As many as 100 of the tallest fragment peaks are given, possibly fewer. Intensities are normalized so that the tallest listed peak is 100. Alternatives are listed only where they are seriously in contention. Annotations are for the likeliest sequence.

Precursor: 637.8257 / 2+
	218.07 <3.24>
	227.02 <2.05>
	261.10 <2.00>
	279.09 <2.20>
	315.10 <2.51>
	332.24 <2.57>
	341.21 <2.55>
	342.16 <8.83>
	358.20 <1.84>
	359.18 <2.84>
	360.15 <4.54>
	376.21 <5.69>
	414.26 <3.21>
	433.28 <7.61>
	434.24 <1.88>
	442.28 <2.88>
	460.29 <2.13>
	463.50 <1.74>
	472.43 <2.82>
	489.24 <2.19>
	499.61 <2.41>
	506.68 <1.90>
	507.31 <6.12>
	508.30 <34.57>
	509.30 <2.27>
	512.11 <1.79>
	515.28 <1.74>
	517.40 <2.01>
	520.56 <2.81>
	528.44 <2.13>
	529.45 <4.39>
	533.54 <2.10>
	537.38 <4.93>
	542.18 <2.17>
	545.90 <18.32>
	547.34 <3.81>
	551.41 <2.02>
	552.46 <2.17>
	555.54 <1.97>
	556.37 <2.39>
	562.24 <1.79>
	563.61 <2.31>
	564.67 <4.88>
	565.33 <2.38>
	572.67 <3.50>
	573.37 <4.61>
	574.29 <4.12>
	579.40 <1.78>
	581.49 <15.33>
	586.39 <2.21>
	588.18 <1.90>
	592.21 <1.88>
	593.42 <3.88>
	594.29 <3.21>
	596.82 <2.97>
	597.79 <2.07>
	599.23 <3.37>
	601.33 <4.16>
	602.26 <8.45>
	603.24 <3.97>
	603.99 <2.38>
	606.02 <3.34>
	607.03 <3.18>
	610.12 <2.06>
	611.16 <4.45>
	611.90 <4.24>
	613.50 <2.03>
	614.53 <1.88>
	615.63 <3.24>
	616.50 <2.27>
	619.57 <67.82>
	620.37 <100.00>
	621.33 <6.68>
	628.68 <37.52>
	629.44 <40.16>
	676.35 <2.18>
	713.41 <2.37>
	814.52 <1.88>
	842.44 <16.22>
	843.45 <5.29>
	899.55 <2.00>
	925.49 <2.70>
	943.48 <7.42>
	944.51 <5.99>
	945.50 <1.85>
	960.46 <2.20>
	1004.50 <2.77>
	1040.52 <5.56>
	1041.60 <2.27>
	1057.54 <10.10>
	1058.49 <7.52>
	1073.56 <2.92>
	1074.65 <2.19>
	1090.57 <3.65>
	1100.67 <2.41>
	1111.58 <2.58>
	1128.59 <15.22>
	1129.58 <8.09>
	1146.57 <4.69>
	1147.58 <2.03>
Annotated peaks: 332.24 y3 +NAK, 433.28 y4 +T, 676.35 y6 +NE, 1090.57 y10, 545.90 y10(2+), 581.49 y11(2+) +A, 713.41 b7, 842.44 b8 +E, 943.48 b9 +T, 1057.54 b10 +N, 1128.59 b11 +A, 508.30 y9-18(2+), 1073.56 y10-17, 925.49 b9-18, 1040.52 b10-17, 1111.58 b11-17, 628.68 precursor-18(2+), 434.24 y4 M+1, 843.45 b8 M+1, 1041.60 b10-17 M+1, 1058.49 b10 M+1, 1074.65 y10-17 M+1, 1129.58 b11 M+1
Peptide call: LAGSNRNETNAK
Probability correct: 0.99
Monoisotopic mass: 1273.6375 Da
Precursor error: -0.5 ppm
Protein: Cell surface protein cwp84 (cwp84, Q183M1)
Organism: Clostridioides difficile
Neutral mass: 1273.637 Da
Order not fixed by the main ion series: G3-R6

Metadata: This sample is of Clostridioides difficile 630 origin. The protease here was trypsin. Spectra were recorded on LTQ Orbitrap Velos using CID fragmentation. Fragment masses are of low resolution, good to about 0.5 m/z.